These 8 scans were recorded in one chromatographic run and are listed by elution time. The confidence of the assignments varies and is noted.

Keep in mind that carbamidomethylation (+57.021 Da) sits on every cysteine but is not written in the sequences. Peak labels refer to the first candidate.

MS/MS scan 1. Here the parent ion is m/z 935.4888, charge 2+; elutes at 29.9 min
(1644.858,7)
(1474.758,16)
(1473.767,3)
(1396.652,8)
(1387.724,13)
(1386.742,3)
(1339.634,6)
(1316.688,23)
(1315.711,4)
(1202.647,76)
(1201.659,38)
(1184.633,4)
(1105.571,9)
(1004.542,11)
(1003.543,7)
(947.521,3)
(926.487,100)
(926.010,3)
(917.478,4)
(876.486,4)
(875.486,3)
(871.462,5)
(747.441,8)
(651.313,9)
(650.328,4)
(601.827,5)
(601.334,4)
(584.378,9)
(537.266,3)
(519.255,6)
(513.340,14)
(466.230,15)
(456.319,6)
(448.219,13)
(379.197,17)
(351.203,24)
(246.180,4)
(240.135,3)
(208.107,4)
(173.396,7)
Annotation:
- 246.180: y2
- 456.319: y4
- 513.340: y5
- 584.378: y6
- 747.441: y7
- 876.486: y8
- 947.521: y9
- 1004.542: y10
- 1202.647: y12
- 601.827: y12++
- 1316.688: y13
- 1387.724: y14
- 1474.758: y15
- 1644.858: y17
- 871.462: y18++
- 1184.633: y12-H2O
- 208.107: b2-H2O
- 379.197: b4-NH3
- 466.230: b5-NH3
- 537.266: b6-NH3
- 650.328: b7-H2O
- 651.313: b7-NH3
- 1339.634: b14-H2O
- 1396.652: b15-H2O
- 926.487: prec-H2O++
Peptide call: QPGLSANPTGAQ[+0.9840]YAGPIVK
Confidence in the match: confident, 98%
Modified residues: deamidation on Q12 | Formula: C83H132N22O27 | Protein match: Penicillin-binding protein A (pbpA, A0A0D8FUB7)

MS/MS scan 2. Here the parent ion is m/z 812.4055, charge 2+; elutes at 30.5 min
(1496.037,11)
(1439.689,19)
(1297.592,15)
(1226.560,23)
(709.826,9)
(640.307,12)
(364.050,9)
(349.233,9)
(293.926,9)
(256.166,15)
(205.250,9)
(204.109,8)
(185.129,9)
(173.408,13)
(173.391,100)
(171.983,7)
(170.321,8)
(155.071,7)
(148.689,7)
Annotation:
- 640.307: y5
- 1226.560: y10
- 1297.592: y11
- 1439.689: y13
- 185.129: b2
- 256.166: b3
Peptide call: AIAAASEQELYGW[+15.9949]AK
Confidence in the match: doubtful, 35%
Competing matches: anything else (leaning, 65%)

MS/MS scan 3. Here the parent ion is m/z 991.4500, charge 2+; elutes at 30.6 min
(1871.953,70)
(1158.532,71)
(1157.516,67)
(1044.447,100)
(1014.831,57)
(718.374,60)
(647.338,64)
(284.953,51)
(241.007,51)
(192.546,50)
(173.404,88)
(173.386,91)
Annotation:
- 1044.447: y9
- 1157.516: y10
Peptide call: EQDNPQLIFESM[+15.9949]NSTGR
Confidence in the match: tentative, 60%
Competing matches: anything else (tentative, 40%)

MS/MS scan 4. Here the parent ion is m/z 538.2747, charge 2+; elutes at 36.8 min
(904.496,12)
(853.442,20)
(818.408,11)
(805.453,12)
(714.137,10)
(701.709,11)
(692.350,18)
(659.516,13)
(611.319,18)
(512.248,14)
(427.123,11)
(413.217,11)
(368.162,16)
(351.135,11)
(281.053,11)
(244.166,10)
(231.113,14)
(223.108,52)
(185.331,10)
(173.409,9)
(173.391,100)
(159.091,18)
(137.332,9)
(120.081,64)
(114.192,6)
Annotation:
- 223.108: y2
- 512.248: b6
- 611.319: b7
- 853.442: b9
- 120.081: imm F
Peptide call: ATNPGAVLEFG
Confidence in the match: fairly confident, 90%
Modified residues: none | Formula: C48H74N12O16 | Protein match: Leucine-specific-binding protein (livK, A0A0D8FQH3)

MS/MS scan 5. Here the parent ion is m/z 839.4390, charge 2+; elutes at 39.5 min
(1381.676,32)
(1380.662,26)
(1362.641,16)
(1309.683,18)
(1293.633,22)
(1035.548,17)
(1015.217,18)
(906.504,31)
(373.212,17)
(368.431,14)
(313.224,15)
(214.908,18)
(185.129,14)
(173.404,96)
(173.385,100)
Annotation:
- 906.504: y8
- 1035.548: y9
- 1293.633: y11
- 1380.662: y12
- 185.129: b2
- 1381.676: y12 13C
Peptide call: ALLSEEEGAETLFLR
Confidence in the match: fairly confident, 90%
Modified residues: none | Formula: C74H120N18O26 | Protein match: Iron-sulfur cluster insertion protein ErpA (erpA, A0A0D8FXF2)

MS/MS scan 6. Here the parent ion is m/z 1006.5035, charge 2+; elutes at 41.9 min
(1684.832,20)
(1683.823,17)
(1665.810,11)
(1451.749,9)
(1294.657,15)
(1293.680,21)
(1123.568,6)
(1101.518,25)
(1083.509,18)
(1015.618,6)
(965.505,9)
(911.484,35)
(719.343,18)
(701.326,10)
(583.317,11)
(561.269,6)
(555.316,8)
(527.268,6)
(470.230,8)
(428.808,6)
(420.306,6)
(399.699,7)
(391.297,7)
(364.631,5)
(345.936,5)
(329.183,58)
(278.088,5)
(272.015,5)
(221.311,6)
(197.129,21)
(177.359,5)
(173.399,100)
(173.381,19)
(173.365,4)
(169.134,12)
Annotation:
- 329.183: y3
- 911.484: y9
- 1293.680: y13
- 1451.749: y15
- 561.269: b5
- 719.343: b7
- 1101.518: b11
- 1683.823: b17
- 701.326: b7-H2O
- 1083.509: b11-H2O
- 1294.657: b13-NH3
- 1665.810: b17-H2O
- 169.134: VP-CO internal
- 197.129: VP internal
- 1684.832: b17 13C
Peptide call: GDFQIGTPEGVPLGSDIPVN
Confidence in the match: tentative, 60%
Competing matches: anything else (tentative, 40%)

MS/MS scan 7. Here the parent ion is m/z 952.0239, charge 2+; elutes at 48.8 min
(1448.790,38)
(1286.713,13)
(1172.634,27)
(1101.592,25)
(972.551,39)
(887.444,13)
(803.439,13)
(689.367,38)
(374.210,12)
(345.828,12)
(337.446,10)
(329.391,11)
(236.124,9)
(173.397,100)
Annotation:
- 689.367: y6
- 972.551: y9
- 1172.634: y11
- 1448.790: y13
- 1101.592: b10
- 374.210: y3-NH3
Peptide call: LMPIYLAQ[+0.9840]GLLPSNPFK
Confidence in the match: fairly confident, 90%
Modified residues: deamidation on Q8 | Formula: C91H143N19O23S | Protein match: Pyruvate, phosphate dikinase (ppdK, A0A0D8FS54)

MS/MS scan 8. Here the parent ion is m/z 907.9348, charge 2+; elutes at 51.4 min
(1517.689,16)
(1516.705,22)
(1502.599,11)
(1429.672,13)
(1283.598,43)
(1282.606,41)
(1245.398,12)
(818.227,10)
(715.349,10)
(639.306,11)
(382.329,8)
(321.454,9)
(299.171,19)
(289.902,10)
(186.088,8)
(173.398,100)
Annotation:
- 1282.606: y10
- 1429.672: y11
- 1516.705: y12
- 186.088: b2
- 299.171: b3
Peptide call: NALSFPENFLSMMWK
Confidence in the match: fairly confident, 90%
Modified residues: none | Formula: C84H123N19O22S2 | Protein match: Citrate synthase (aarA, A0A0D8FWD8)

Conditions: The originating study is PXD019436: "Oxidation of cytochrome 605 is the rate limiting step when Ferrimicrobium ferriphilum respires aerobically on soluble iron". The sample originates from Ferrimicrobium acidiphilum DSM 19497. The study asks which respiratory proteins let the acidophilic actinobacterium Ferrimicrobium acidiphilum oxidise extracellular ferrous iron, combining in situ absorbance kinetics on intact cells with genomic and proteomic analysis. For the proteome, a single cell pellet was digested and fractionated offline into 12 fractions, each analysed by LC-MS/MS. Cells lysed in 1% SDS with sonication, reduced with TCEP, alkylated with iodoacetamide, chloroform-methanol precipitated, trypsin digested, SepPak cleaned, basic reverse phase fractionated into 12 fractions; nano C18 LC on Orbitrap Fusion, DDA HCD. The sample: run type: fraction series; strain: DSM 19497; material: cells; fraction: basic reverse phase fraction 08. Digestion: trypsin. Measured on Orbitrap Fusion (HCD).